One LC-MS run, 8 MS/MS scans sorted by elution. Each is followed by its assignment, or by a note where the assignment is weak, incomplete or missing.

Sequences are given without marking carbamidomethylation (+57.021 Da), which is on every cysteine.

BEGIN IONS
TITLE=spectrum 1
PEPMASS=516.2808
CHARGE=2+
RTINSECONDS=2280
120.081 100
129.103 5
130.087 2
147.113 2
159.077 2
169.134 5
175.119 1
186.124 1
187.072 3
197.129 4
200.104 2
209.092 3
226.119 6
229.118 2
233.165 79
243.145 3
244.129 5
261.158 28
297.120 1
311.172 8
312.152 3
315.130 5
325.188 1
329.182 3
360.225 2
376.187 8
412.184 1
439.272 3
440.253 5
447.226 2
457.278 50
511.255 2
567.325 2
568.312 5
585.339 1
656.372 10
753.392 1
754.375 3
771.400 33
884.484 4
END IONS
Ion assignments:
- 147.113: y1 +K
- 360.225: y3 +VN
- 457.278: y4 +P
- 585.339: y5 +Q
- 656.372: y6 +A
- 884.484: y8 +LD
- 261.158: b2 +FL
- 376.187: b3 +D
- 447.226: b4 +A
- 771.400: b7 +QPV
- 129.103: y1-H2O
- 130.087: y1-NH3
- 243.145: y2-H2O
- 244.129: y2-NH3
- 440.253: y4-NH3
- 568.312: y5-NH3
- 753.392: b7-H2O
- 754.375: b7-NH3
- 233.165: a2
- 159.077: internal-DA-CO
- 169.134: internal-PV-CO
- 187.072: internal-DA
- 197.129: internal-PV
- 200.104: internal-AQ
- 226.119: internal-QP
- 229.118: internal-LD
- 311.172: internal-PVN
- 315.130: internal-DAQ
- 325.188: internal-QPV
- 412.184: internal-DAQP
- 120.081: immonium F
Suggested sequence: FLDAQPVNK
Match confidence: secure
Calculated mass: 1030.5447 Da; Error: +2.2 ppm; Share of listed intensity explained: 95%; Source protein: Hexokinase-3 (HK3, P52790); Taxon: Homo sapiens; Residues the ladder does not order: none

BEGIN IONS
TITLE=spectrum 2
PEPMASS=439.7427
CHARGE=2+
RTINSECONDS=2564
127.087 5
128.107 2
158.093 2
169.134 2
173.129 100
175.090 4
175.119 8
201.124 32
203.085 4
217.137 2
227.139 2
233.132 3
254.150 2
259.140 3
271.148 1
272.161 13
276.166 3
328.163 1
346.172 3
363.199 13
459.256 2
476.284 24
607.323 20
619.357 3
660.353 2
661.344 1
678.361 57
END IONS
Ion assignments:
- 175.119: y1 +R
- 276.166: y2 +T
- 363.199: y3 +S
- 476.284: y4 +L
- 607.323: y5 +M
- 678.361: y6 +A
- 201.124: b2 +SL
- 272.161: b3 +A
- 158.093: y1-NH3
- 259.140: y2-NH3
- 346.172: y3-NH3
- 459.256: y4-NH3
- 660.353: y6-H2O
- 254.150: b3-H2O
- 173.129: a2
- 175.090: internal-AM-CO
- 203.085: internal-AM
Suggested sequence: SLAMLSTR
Match confidence: secure
Calculated mass: 877.4691 Da; Error: +1.9 ppm; Share of listed intensity explained: 93%; Source protein: Hexokinase-3 (HK3, P52790); Taxon: Homo sapiens; Residues the ladder does not order: S1-L2

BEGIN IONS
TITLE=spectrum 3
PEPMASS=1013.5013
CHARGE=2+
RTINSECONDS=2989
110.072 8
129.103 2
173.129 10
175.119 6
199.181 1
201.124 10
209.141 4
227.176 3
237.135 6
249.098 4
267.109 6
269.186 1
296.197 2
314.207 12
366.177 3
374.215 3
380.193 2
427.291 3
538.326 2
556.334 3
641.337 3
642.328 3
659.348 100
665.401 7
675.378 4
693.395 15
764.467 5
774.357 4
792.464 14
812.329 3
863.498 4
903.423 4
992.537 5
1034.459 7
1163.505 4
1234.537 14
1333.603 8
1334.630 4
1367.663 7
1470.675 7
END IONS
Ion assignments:
- 175.119: y1 +R
- 374.215: y4 +GAA
- 659.348: y7 +PST
- 903.423: y9 +ED
- 1034.459: y10 +M
- 1163.505: y11 +E
- 1234.537: y12 +A
- 1333.603: y13 +V
- 1470.675: y14 +H
- 201.124: b2 +SI
- 314.207: b3 +L
- 427.291: b4 +L
- 556.334: b5 +E
- 693.395: b6 +H
- 792.464: b7 +V
- 863.498: b8 +A
- 992.537: b9 +E
- 1367.663: b12 +MED
- 641.337: y7-H2O
- 642.328: y7-NH3
- 296.197: b3-H2O
- 538.326: b5-H2O
- 675.378: b6-H2O
- 173.129: a2
- 665.401: a6
- 764.467: a7
- 199.181: internal-IL-CO
- 209.141: internal-HV-CO
- 227.176: internal-IL
- 237.135: internal-HV
- 249.098: internal-EH-H2O
- 267.109: internal-EH
- 366.177: internal-EHV
- 380.193: internal-LEH
- 110.072: immonium H
Suggested sequence: SILLEHVAEMEDPSTGAAR
Match confidence: secure
Calculated mass: 2024.9837 Da; Error: +2.1 ppm; Share of listed intensity explained: 95%; Source protein: Hexokinase-3 (HK3, P52790); Taxon: Homo sapiens; Residues the ladder does not order: S1-I2, E11-D12, P13-T15, G16-A18

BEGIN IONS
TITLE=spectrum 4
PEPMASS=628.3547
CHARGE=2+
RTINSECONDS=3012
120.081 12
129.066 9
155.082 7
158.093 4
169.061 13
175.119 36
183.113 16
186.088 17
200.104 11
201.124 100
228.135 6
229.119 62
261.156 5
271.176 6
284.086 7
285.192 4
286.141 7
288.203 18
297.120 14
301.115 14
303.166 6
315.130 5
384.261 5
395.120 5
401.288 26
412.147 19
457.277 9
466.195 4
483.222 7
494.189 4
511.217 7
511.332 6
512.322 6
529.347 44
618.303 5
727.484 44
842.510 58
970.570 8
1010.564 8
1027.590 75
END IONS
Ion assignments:
- 175.119: y1 +R
- 288.203: y2 +L
- 401.288: y3 +L
- 529.347: y4 +Q
- 727.484: y6 +VV
- 842.510: y7 +D
- 970.570: y8 +Q
- 1027.590: y9 +G
- 229.119: b2 +VE
- 286.141: b3 +G
- 158.093: y1-NH3
- 271.176: y2-NH3
- 384.261: y3-NH3
- 511.332: y4-H2O
- 512.322: y4-NH3
- 1010.564: y9-NH3
- 511.217: b5-H2O
- 201.124: a2
- 186.088: internal-GQ
- 228.135: internal-VQ
- 297.120: internal-EGQ-H2O
- 301.115: internal-GQD
- 315.130: internal-EGQ
Suggested sequence: VEGQDVVQLLR
Match confidence: secure
Calculated mass: 1254.6932 Da; Error: +1.3 ppm; Share of listed intensity explained: 80%; Source protein: Hexokinase-3 (HK3, P52790); Taxon: Homo sapiens; Residues the ladder does not order: V1-E2

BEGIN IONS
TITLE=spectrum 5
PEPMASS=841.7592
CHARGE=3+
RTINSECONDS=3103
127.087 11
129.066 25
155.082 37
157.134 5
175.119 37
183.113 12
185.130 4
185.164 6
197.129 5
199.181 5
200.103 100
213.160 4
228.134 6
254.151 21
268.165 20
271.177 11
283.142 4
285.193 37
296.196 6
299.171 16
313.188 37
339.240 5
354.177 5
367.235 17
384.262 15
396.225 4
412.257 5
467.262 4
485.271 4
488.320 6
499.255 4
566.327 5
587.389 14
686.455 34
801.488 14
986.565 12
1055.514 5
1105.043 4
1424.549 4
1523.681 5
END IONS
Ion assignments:
- 175.119: y1 +R
- 488.320: y4 +SLL
- 587.389: y5 +V
- 686.455: y6 +V
- 801.488: y7 +D
- 986.565: y9 +GQ
- 228.134: b2 +LN
- 271.177: y2-NH3
- 384.262: y3-NH3
- 285.193: y5-H2O^2+
- 485.271: y9-NH3^2+
Suggested sequence: LNWTKGFKASDCEGQDVVSLLR
Match confidence: probable
Calculated mass: 2522.2588 Da; Error: -1.2 ppm; Share of listed intensity explained: 33%; Source protein: Hexokinase-3 (HK3, P52790); Taxon: Homo sapiens; Residues the ladder does not order: L1-N2, W3-E13, G14-Q15, S19-L21

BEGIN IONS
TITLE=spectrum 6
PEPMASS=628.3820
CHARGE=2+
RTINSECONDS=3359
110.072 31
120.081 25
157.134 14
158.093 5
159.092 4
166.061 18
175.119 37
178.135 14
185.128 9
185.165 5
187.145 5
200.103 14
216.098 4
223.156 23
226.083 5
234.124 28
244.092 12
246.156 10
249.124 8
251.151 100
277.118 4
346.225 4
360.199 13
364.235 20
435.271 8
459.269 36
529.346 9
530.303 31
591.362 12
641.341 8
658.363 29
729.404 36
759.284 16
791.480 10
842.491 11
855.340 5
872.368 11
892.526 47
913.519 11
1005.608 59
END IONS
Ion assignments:
- 175.119: y1 +R
- 435.271: y3 +LF
- 591.362: y5 +GV
- 791.480: y7 +SL
- 892.526: y8 +T
- 1005.608: y9 +L
- 251.151: b2 +LH
- 364.235: b3 +L
- 158.093: y1-NH3
- 346.225: b3-H2O
- 223.156: a2
- 110.072: immonium H
- 120.081: immonium F
Suggested sequence: LHLTSLGVLFR
Match confidence: secure
Calculated mass: 1254.7448 Da; Error: +3.7 ppm; Share of listed intensity explained: 51%; Source protein: Hexokinase-3 (HK3, P52790); Taxon: Homo sapiens; Residues the ladder does not order: L1-H2, S5-L6, G7-V8, L9-F10

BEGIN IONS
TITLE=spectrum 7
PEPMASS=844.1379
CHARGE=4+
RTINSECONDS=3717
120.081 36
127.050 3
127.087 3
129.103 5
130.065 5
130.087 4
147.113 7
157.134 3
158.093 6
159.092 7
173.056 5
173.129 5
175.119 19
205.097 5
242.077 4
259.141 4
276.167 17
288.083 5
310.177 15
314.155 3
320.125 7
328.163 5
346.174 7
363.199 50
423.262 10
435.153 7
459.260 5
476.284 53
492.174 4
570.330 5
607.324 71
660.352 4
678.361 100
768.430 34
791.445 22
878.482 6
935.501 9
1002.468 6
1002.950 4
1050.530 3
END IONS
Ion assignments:
- 175.119: y1 +R
- 276.167: y2 +T
- 363.199: y3 +S
- 476.284: y4 +L
- 607.324: y5 +M
- 678.361: y6 +A
- 791.445: y7 +L
- 878.482: y8 +S
- 935.501: y9 +G
- 1050.530: y10 +D
- 1002.950: b19^2+
- 158.093: y1-NH3
- 259.141: y2-NH3
- 346.174: y3-NH3
- 459.260: y4-NH3
- 660.352: y6-H2O
- 173.056: internal-GD
- 205.097: internal-FG
- 288.083: internal-GDD
- 320.125: internal-FGD
- 435.153: internal-FGDD
- 120.081: immonium F
- 159.092: immonium W
Suggested sequence: VAGVPGDSGRM[+15.9949]CINMEWGAFGDDGSLAMLSTR
Match confidence: uncertain
Other candidates: VAGVPGDSGRMCINM[+15.9949]EWGAFGDDGSLAMLSTR - uncertain
Source protein: Hexokinase-3 (HK3, P52790); Taxon: Homo sapiens

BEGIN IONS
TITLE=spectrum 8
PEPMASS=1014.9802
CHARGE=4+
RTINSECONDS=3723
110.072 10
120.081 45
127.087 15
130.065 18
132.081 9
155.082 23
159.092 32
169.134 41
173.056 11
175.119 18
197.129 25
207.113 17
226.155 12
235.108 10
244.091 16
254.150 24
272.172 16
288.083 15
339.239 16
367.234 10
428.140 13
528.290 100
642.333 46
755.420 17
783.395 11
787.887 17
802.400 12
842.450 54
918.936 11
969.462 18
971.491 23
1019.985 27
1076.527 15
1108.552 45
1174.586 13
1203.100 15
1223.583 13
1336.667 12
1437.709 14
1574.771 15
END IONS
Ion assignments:
- 175.119: y1 +R
- 528.290: y5
- 642.333: y6 +N
- 755.420: y7 +L
- 842.450: y8 +S
- 971.491: y9 +E
- 1108.552: y10 +H
- 1223.583: y11 +D
- 1336.667: y12 +L
- 1437.709: y13 +T
- 1574.771: y14 +H
- 787.887: y14^2+
- 918.936: y16^2+ +FD
- 969.462: y17^2+ +T
- 1019.985: y18^2+ +T
- 1076.527: y19^2+ +L
- 1174.586: y21^2+ +PV
- 783.395: y21^3+
- 1203.100: y22^2+ +G
- 802.400: y22^3+
- 127.087: internal-GP-CO
- 155.082: internal-GP
- 169.134: internal-PV-CO
- 173.056: internal-DG
- 197.129: internal-PV
- 207.113: internal-SF-CO
- 235.108: internal-SF
- 244.091: internal-DGA
- 254.150: internal-GPV
- 288.083: internal-DDG
- 367.234: internal-LGPV
- 110.072: immonium H
- 120.081: immonium F
- 159.092: immonium W
Suggested sequence: [+42.0106]-CVSVEWGSFSDDGALGPVLTTFDHTLDHESLNPGAQR
Match confidence: probable
Calculated mass: 4055.8596 Da; Error: +7.9 ppm; Share of listed intensity explained: 90%; Source protein: Hexokinase-3 (HK3, P52790); Taxon: Homo sapiens; Residues the ladder does not order: C1-L15, P17-V18, F22-D23, P33-Q36

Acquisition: The sample was prepared from Homo sapiens. Peptides were fragmented with HCD.